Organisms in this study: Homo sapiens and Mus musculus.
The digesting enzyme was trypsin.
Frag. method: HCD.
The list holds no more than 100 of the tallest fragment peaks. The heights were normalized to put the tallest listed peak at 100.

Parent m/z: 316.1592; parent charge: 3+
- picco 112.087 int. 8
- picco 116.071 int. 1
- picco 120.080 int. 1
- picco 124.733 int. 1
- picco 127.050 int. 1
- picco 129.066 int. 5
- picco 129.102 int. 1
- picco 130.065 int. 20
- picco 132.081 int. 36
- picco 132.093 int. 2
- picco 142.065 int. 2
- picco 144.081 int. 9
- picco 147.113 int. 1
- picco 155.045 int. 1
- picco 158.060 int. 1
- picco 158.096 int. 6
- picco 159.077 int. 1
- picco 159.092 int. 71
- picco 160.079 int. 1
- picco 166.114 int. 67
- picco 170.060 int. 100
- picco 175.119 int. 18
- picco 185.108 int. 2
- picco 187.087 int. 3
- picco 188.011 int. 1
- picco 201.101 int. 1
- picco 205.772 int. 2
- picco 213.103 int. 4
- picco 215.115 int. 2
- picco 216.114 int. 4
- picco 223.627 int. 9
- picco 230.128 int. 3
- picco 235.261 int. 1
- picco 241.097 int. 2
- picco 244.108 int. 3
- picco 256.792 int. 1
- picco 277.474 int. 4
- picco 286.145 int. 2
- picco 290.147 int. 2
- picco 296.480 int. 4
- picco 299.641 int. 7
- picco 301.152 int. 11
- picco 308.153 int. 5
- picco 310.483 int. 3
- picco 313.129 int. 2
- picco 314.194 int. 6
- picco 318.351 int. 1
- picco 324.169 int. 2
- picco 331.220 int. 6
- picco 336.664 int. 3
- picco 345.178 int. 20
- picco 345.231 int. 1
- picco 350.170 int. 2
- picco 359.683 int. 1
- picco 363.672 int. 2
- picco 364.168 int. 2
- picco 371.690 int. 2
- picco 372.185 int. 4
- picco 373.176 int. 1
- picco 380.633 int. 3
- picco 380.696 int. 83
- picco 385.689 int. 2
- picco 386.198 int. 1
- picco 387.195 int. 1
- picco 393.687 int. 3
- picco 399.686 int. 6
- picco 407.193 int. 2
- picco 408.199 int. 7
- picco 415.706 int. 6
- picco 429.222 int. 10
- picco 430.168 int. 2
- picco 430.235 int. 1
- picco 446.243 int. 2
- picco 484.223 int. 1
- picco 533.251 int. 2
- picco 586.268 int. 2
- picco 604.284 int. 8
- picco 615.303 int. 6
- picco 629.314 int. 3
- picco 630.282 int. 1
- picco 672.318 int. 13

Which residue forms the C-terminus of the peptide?
Residue: arginine (R).

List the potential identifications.
WAGWDRR - 0.98

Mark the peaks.
| m/z | ion |
|---|---|
| 380.696 | y6++ |
| 159.092 | imm(W) |
| 166.114 | y2++ |
| 345.178 | y5++ |
| 175.119 | y1+ |
| 672.318 | y5-NH3+ |
| 429.222 | y3-NH3+ |
| 223.627 | y3++ |
| 112.087 | imm(R-NH3) |
| 331.220 | y2+ |
| 314.194 | y2-NH3+ |
| 615.303 | y4-NH3+ |
| 129.066 | int AG |
| 308.153 | y4-NH3++ |
| 216.114 | int GW-CO |
| 372.185 | y6-NH3++ |
| 230.128 | a2+ |
| 310.483 | precursor-NH3+++ |
| 244.108 | int GW |
| 336.664 | y5-NH3++ |
| 215.115 | y3-NH3++ |
| 371.690 | y6-H2O++ |
| 446.243 | y3+ |